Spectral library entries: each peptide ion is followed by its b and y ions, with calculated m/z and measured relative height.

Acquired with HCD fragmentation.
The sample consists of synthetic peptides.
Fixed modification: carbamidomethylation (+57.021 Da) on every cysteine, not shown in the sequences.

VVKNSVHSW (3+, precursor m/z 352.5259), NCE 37
<pre>
199.144 [9.1%] "b2"
205.097 [72.7%] "y1"
292.129 [72.7%] "y2"
365.169 [6.1%] "y6++"
429.188 [100.0%] "y3"
615.289 [9.1%] "y5"
729.331 [21.2%] "y6"
857.426 [6.1%] "y7"
</pre>

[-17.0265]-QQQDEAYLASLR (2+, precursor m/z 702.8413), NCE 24
<pre>
175.119 [12.0%] "y1"
240.098 [25.0%] "b2"
288.203 [18.0%] "y2"
368.156 [53.0%] "b3"
375.235 [87.0%] "y3"
446.272 [86.0%] "y4"
483.183 [52.0%] "b4"
559.356 [86.0%] "y5"
583.296 [20.0%] "y10++"
612.226 [58.0%] "b5"
683.263 [94.0%] "b6"
722.420 [100.0%] "y6"
793.457 [75.0%] "y7"
846.326 [44.0%] "b7"
922.499 [28.0%] "y8"
959.411 [21.0%] "b8"
1030.448 [9.0%] "b9"
1037.526 [32.0%] "y9"
1165.585 [4.0%] "y10"
</pre>

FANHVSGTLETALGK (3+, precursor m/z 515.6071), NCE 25
<pre>
147.113 [6.0%] "y1"
204.134 [20.0%] "y2"
219.113 [5.0%] "b2"
245.155 [5.0%] "y5++"
285.145 [4.0%] "b5++"
309.676 [3.0%] "y6++"
317.218 [13.0%] "y3"
328.661 [4.0%] "b6++"
357.172 [3.0%] "b7++"
366.219 [18.0%] "y7++"
388.255 [15.0%] "y4"
407.696 [12.0%] "b8++"
416.742 [5.0%] "y8++"
464.238 [11.0%] "b9++"
470.215 [7.0%] "b4"
489.303 [69.0%] "y5"
528.759 [10.0%] "b10++"
538.303 [1.0%] "y11++"
569.283 [9.0%] "b5"
579.283 [7.0%] "b11++"
614.801 [2.0%] "b12++"
618.346 [100.0%] "y6"
656.315 [7.0%] "b6"
663.854 [15.0%] "y13++"
699.373 [15.0%] "y14++"
713.337 [10.0%] "b7"
731.430 [26.0%] "y7"
814.384 [45.0%] "b8"
832.477 [3.0%] "y8"
889.499 [4.0%] "y9"
927.468 [11.0%] "b9"
976.531 [6.0%] "y10"
1056.511 [3.0%] "b10"
1075.599 [1.0%] "y11"
</pre>

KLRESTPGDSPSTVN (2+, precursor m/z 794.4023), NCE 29
<pre>
133.061 [10.0%] "y1"
232.129 [13.3%] "y2"
333.177 [3.3%] "y3"
398.287 [3.3%] "b3"
517.262 [33.3%] "y5"
536.275 [10.0%] "b10++"
584.801 [13.3%] "b11++"
604.294 [20.0%] "y6"
628.318 [16.7%] "b12++"
678.841 [56.7%] "b13++"
715.410 [30.0%] "b6"
728.376 [100.0%] "b14++"
869.484 [3.3%] "b8"
873.395 [30.0%] "y9"
984.511 [46.7%] "b9"
1071.543 [26.7%] "b10"
1255.628 [6.7%] "b12"
</pre>

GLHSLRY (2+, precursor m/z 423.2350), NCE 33
<pre>
171.113 [3.0%] "b2"
182.081 [8.0%] "y1"
308.172 [11.0%] "b3"
332.698 [3.0%] "b6++"
338.182 [87.0%] "y2"
394.724 [3.0%] "y6++"
395.204 [2.0%] "b4"
451.266 [14.0%] "y3"
508.288 [1.0%] "b5"
538.298 [100.0%] "y4"
675.357 [41.0%] "y5"
</pre>

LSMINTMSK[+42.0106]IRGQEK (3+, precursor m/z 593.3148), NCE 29
<pre>
147.113 [14.0%] "y1"
201.123 [33.0%] "b2"
332.164 [5.0%] "b3"
450.767 [2.0%] "y7++"
494.283 [10.0%] "y8++"
559.803 [15.0%] "y9++"
610.327 [29.0%] "y10++"
667.348 [100.0%] "y11++"
723.890 [65.0%] "y12++"
789.411 [65.0%] "y13++"
832.927 [65.0%] "y14++"
987.558 [12.0%] "y8"
1118.599 [9.0%] "y9"
</pre>

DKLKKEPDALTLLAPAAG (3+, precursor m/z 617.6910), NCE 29
<pre>
147.076 [15.0%] "y2"
218.114 [2.0%] "y3"
244.129 [3.0%] "b2"
315.166 [35.0%] "y4"
357.213 [3.0%] "b3"
386.203 [3.0%] "y5"
485.308 [2.0%] "b4"
569.827 [3.0%] "b10++"
620.351 [7.0%] "b11++"
676.893 [28.0%] "b12++"
713.419 [1.0%] "y8"
733.435 [38.0%] "b13++"
742.446 [2.0%] "b6"
768.953 [100.0%] "b14++"
817.480 [3.0%] "b15++"
852.998 [16.0%] "b16++"
1138.647 [1.0%] "b10"
</pre>

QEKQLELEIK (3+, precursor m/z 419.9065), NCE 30
<pre>
147.113 [68.0%] "y1"
251.665 [6.0%] "y4++"
258.108 [5.0%] "b2"
260.197 [100.0%] "y2"
314.177 [1.0%] "b5++"
378.698 [1.0%] "b6++"
386.203 [22.0%] "b3"
389.239 [23.0%] "y3"
500.806 [5.0%] "y8++"
502.324 [87.0%] "y4"
514.262 [9.0%] "b4"
627.346 [2.0%] "b5"
631.366 [51.0%] "y5"
744.450 [18.0%] "y6"
756.389 [2.0%] "b6"
872.509 [6.0%] "y7"
</pre>

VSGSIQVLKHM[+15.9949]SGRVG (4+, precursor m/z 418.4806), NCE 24
<pre>
187.108 [8.0%] "b2"
311.652 [1.0%] "y6++"
331.161 [2.0%] "b4"
367.206 [1.0%] "y10+++"
380.182 [6.0%] "y7++"
409.892 [3.0%] "y11+++"
444.229 [10.0%] "y8++"
447.587 [6.0%] "y12+++"
475.262 [4.0%] "y5"
476.598 [9.0%] "y13+++"
495.605 [39.0%] "y14+++"
500.771 [21.0%] "y9++"
524.616 [100.0%] "y15+++"
550.306 [36.0%] "y10++"
572.304 [3.0%] "b6"
614.335 [30.0%] "y11++"
622.298 [3.0%] "y6"
670.877 [6.0%] "y12++"
671.372 [4.0%] "b7"
714.393 [4.0%] "y13++"
742.904 [2.0%] "y14++"
759.357 [3.0%] "y7"
</pre>

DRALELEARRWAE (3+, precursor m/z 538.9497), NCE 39
<pre>
148.060 [19.0%] "y1"
219.098 [7.0%] "y2"
272.135 [9.0%] "b2"
293.153 [2.0%] "b5++"
343.172 [8.0%] "b3"
359.193 [1.0%] "y5++"
394.712 [100.0%] "y6++"
456.257 [23.0%] "b4"
459.233 [2.0%] "y7++"
515.775 [32.0%] "y8++"
527.786 [4.0%] "b9++"
561.278 [8.0%] "y4"
580.296 [12.0%] "y9++"
585.299 [63.0%] "b5"
605.836 [5.0%] "b10++"
636.838 [21.0%] "y10++"
672.357 [44.0%] "y11++"
698.383 [16.0%] "b6"
717.379 [1.0%] "y5"
827.426 [20.0%] "b7"
898.463 [1.0%] "b8"
</pre>

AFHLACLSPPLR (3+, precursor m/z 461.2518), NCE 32
<pre>
175.119 [9.0%] "y1"
193.132 [1.0%] "y3++"
219.113 [1.0%] "b2"
241.658 [18.0%] "y4++"
288.203 [1.0%] "y2"
350.665 [5.0%] "b6++"
356.172 [16.0%] "b3"
385.256 [31.0%] "y3"
450.723 [2.0%] "b8++"
469.256 [11.0%] "b4"
482.309 [100.0%] "y4"
540.293 [15.0%] "b5"
569.341 [28.0%] "y5"
682.425 [4.0%] "y6"
700.324 [21.0%] "b6"
813.408 [5.0%] "b7"
900.440 [1.0%] "b8"
</pre>

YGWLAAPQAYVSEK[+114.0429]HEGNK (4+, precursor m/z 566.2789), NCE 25
<pre>
147.113 [1.0%] "y1"
221.092 [3.0%] "b2"
261.156 [1.0%] "y2"
407.171 [10.0%] "b3"
413.712 [1.0%] "y6++"
435.546 [2.0%] "y10+++"
459.225 [2.0%] "y11+++"
520.255 [6.0%] "b4"
521.749 [9.0%] "y8++"
534.262 [100.0%] "y13+++"
557.941 [12.0%] "y14+++"
571.283 [13.0%] "y9++"
584.279 [1.0%] "y5"
591.293 [12.0%] "b5"
619.315 [3.0%] "y16+++"
652.815 [23.0%] "y10++"
662.330 [15.0%] "b6"
681.341 [2.0%] "y17+++"
688.334 [39.0%] "y11++"
752.363 [10.0%] "y12++"
759.382 [2.0%] "b7"
800.889 [33.0%] "y13++"
836.408 [8.0%] "y14++"
871.926 [9.0%] "y15++"
887.441 [3.0%] "b8"
928.469 [4.0%] "y16++"
958.478 [2.0%] "b9"
1042.491 [2.0%] "y8"
</pre>

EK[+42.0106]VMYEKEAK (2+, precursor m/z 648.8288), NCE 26
<pre>
147.113 [24.0%] "y1"
218.150 [37.0%] "y2"
300.155 [48.0%] "b2"
347.193 [5.0%] "y3"
399.224 [25.0%] "b3"
475.287 [16.0%] "y4"
499.255 [8.0%] "y8++"
584.308 [20.0%] "y9++"
604.330 [21.0%] "y5"
767.393 [54.0%] "y6"
898.434 [100.0%] "y7"
997.502 [97.0%] "y8"
1079.508 [17.0%] "b8"
1150.545 [10.0%] "b9"
</pre>

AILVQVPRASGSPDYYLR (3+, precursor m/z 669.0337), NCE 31
<pre>
175.119 [14.0%] "y1"
185.128 [48.0%] "b2"
288.203 [1.0%] "y2"
298.213 [30.0%] "b3"
397.281 [4.0%] "b4"
413.708 [4.0%] "y6++"
451.266 [2.0%] "y3"
614.330 [26.0%] "y4"
691.347 [41.0%] "y12++"
729.357 [2.0%] "y5"
740.881 [33.0%] "y13++"
804.910 [98.0%] "y14++"
826.409 [5.0%] "y6"
854.444 [84.0%] "y15++"
910.986 [100.0%] "y16++"
913.441 [1.0%] "y7"
967.528 [1.0%] "y17++"
970.463 [2.0%] "y8"
1057.495 [2.0%] "y9"
1128.532 [3.0%] "y10"
</pre>